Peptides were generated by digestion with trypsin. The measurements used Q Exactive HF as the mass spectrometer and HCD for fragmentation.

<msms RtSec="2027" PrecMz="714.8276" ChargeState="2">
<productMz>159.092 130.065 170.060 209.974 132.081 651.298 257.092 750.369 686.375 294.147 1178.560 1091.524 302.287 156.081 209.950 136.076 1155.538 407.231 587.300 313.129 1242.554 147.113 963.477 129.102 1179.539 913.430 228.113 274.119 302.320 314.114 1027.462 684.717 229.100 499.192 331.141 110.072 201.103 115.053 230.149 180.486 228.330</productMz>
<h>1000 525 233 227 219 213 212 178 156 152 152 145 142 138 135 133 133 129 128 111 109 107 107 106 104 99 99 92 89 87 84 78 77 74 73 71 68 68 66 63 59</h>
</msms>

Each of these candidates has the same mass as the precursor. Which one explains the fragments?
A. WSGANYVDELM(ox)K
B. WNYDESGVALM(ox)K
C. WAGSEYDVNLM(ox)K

Pick A, WSGANYVDELM(ox)K.

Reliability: 99%
Peak annotations: y_1-H2O = 129.102; imm(Y) = 136.076; y_1 = 147.113; imm(W) = 159.092; y_2-CH4SO = 230.149; b_2 = 274.119; y_2 = 294.147; b_3-H2O = 313.129; b_3 = 331.141; y_3 = 407.231; b_5-NH3 = 499.192; y_5-CH4SO = 587.300; y_5 = 651.298; y_6 = 750.369; y_7 = 913.430; y_8-CH4SO = 963.477; y_8 = 1027.462; y_10 = 1155.538; y_11-CH4SO = 1178.560; y_11 = 1242.554